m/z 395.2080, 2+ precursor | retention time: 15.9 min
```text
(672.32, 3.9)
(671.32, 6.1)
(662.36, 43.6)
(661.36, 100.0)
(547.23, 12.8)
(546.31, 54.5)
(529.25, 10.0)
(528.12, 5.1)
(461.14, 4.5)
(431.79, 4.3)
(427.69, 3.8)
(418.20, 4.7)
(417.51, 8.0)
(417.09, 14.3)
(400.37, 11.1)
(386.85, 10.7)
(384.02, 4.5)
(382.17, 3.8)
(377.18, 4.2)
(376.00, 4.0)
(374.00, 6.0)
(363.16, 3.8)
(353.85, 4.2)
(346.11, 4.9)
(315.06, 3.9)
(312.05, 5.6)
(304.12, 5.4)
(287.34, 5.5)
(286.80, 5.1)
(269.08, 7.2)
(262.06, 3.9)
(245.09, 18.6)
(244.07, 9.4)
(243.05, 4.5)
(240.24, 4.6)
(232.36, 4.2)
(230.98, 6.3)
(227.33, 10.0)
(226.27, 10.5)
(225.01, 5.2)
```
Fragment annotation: b(2)-H2O at 226.27, b(2) at 244.07, y(4)-NH3 at 400.37, y(4) at 417.09, y(5)-NH3 at 529.25, y(5) at 546.31, y(5) 13C at 547.23, y(6) at 661.36, y(6) 13C at 662.36
Possible peptides:
1. KDENVGK [0.50]
2. KDGASSPK [0.10]
Measured neutral mass: 788.401 Da

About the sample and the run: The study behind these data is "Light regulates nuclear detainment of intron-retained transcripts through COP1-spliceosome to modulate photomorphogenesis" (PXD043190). Sampled organism(s): Arabidopsis thaliana. Conditions of this sample: genotype: DCS6 overexpression (YFP tag); treatment: immunoprecipitation bait DCS6 (YFP tag). The enzyme used for digestion was trypsin. Spectra were recorded on Orbitrap Fusion using HCD fragmentation. Expect fragment mass errors of up to 0.5 m/z.